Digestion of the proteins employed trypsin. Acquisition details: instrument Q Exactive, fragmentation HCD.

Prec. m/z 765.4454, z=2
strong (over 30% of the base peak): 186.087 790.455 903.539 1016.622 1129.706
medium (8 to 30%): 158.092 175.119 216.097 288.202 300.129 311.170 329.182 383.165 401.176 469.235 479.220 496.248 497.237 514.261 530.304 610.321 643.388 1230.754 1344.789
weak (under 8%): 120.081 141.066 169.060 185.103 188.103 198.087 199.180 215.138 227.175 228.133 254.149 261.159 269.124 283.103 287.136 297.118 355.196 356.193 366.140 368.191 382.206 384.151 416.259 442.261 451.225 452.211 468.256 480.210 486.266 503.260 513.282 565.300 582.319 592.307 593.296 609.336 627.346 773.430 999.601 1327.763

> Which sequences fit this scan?
NANTLLIFINQIR
Confidence: high, 99%
Runners-up: n/a

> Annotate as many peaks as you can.
imm. F 120.081
a2 158.092
b2-NH3 169.060
y1 175.119
b2 186.087
int(NT-CO) 188.103
int(NT-H2O) 198.087
int(LL-CO) 199.180
int(TL) 215.138
int(NT) 216.097
int(LL) 227.175
int(IN) 228.133
int(IF) 261.159
int(ANT-H2O) 269.124
b3-NH3 283.103
int(ANT) 287.136
y2 288.202
b3 300.129
int(NTL-H2O) 311.170
int(NTL) 329.182
int(INQ) 356.193
b4-H2O 383.165
b4-NH3 384.151
b4 401.176
y3 416.259
a5 486.266
b5-H2O 496.248
b5-NH3 497.237
int(FINQ) 503.260
b5 514.261
y4 530.304
b6-H2O 609.336
b6-NH3 610.321
b6 627.346
y5 643.388
y6-NH3 773.430
y6 790.455
y7 903.539
y8-NH3 999.601
y8 1016.622
y9 1129.706
y10 1230.754
y11-NH3 1327.763
y11 1344.789

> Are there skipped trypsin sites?
No.

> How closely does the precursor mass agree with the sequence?
The theoretical value, m/z 765.4436, yields a relative error of +2.4 ppm.